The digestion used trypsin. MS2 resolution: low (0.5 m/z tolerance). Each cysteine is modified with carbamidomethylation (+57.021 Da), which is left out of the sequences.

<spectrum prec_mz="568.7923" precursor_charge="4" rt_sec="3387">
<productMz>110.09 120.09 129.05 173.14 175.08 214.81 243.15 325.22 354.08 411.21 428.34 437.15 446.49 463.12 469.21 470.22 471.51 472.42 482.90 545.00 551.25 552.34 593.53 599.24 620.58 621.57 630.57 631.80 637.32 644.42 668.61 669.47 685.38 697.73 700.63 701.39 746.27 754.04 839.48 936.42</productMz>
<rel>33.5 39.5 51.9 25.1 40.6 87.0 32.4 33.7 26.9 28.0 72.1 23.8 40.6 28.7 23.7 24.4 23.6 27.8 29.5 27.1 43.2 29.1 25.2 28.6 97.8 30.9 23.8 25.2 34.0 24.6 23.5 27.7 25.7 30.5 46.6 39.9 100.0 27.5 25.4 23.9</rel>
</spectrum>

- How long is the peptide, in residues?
  21 residues long.

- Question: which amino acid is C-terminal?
  Arginine, written R.

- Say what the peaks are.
  175.08,y1+
428.34,y3+
214.81,y3++
644.42,y5+
620.58,y12++
446.49,y13+++
697.73,y14++
746.27,y15++
243.15,b2+
936.42,b8+
469.21,b8++
411.21,y3-NH3+
110.09,imm(H)

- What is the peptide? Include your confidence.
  {"IETDHWPGPPSLAAVGTDPRR": "almost certain, 99%"}

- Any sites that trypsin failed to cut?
  1, after R20.

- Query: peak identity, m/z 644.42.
  The peak at m/z 644.42 is y5+: the last 5 residues (TDPRR), charge 1+.

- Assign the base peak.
  m/z 746.27 is identified as y15++, representing the last 15 residues (PGPPSLAAVGTDPRR), charge 2+.

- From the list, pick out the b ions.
  b2 and b8.